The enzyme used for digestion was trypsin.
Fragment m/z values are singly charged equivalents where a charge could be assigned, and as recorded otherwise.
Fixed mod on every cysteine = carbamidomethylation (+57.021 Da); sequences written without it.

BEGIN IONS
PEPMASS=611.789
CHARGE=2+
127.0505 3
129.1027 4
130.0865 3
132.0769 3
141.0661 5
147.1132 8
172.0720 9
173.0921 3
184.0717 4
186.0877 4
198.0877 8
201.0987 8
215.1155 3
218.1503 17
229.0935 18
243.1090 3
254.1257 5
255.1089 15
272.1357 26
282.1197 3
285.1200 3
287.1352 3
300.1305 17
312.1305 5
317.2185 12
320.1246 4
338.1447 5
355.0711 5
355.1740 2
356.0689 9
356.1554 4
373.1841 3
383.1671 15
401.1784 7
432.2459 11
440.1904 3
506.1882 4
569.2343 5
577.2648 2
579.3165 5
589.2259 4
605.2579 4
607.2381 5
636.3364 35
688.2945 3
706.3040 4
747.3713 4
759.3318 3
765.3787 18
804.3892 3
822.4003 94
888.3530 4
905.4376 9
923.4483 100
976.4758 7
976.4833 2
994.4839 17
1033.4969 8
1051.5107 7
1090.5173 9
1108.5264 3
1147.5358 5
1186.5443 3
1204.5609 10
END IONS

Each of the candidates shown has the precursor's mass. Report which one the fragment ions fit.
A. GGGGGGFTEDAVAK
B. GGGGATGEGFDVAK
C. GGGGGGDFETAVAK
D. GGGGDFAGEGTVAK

Answer B: GGGGATGEGFDVAK. Counting the matched b and y ions gives 8 for A, 16 for B, 8 for C and 8 for D.

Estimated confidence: very high
Fragment annotation: 147.11 [y1+], 218.15 [y2+], 317.22 [y3+], 432.25 [y4+], 579.32 [y5+], 636.34 [y6+], 765.38 [y7+], 822.40 [y8+], 923.45 [y9+], 994.48 [y10+], 1051.51 [y11+], 1108.53 [y12+], 172.07 [b3+], 229.09 [b4+], 300.13 [b5+], 401.18 [b6+], 129.10 [y1-H2O+], 130.09 [y1-NH3+], 747.37 [y7-H2O+], 804.39 [y8-H2O+], 905.44 [y9-H2O+], 976.48 [y10-H2O+], 1033.50 [y11-H2O+], 1090.52 [y12-H2O+], 1147.54 [y13-H2O+], 282.12 [b5-H2O+], 383.17 [b6-H2O+], 440.19 [b7-H2O+], 569.23 [b8-H2O+], 888.35 [b11-H2O+], 201.10 [a4+], 272.14 [a5+], 373.18 [a6+], 173.09 [int(AT)], 186.09 [int(GGA)], 243.11 [int(GGGA)], 287.14 [int(GGAT)], 320.12 [int(GFD)]